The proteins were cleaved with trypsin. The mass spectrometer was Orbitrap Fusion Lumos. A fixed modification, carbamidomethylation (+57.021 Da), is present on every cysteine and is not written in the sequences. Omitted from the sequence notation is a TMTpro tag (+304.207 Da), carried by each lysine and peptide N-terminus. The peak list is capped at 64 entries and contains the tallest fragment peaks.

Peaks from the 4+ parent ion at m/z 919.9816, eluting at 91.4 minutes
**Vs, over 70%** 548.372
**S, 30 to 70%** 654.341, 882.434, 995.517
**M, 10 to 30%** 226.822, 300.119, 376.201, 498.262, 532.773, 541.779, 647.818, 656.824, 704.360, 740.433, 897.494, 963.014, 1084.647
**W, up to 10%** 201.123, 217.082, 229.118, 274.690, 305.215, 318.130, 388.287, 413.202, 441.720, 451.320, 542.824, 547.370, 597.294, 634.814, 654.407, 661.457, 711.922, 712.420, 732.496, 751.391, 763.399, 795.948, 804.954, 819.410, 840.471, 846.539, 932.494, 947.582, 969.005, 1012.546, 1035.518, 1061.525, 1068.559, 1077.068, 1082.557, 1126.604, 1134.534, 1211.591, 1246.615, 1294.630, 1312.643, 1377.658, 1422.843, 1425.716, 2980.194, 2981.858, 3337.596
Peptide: SFDPMISETLVEVMNAEGPQLHTNAIPK (firm)
Calculated monoisotopic mass: 3675.9138 Da; Mass error: -4.5 ppm; Explained intensity: 66%; Bond coverage: 23 of 27; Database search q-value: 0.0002; Observed mass: 3675.897 Da; Residues whose order the peaks leave open: S1-D3, P19-L21
Peak assignments:
201.12	internal IS
217.08	internal SE
229.12	internal VE
274.69	y2++
300.12	internal SET-H2O
305.22	intact tag
318.13	internal SET
451.32	y1
542.82	y7++
548.37	y2
654.34	b3
661.46	y3
711.92	y10++
712.42	y10++ isotope
732.50	y4
740.43	y11++
751.39	b4
795.95	y12-H2O++
804.95	y12++
840.47	y13++
846.54	y5
882.43	b5
897.49	y14++
932.49	y23+++
947.58	y6
963.01	y15++
995.52	b6
1012.55	y16++
1068.56	y17-NH3++
1077.07	y17++
1082.56	b7
1084.65	y7
1126.60	y18++
1211.59	b8
1294.63	b9-H2O
1312.64	b9
1422.84	y10
1425.72	b10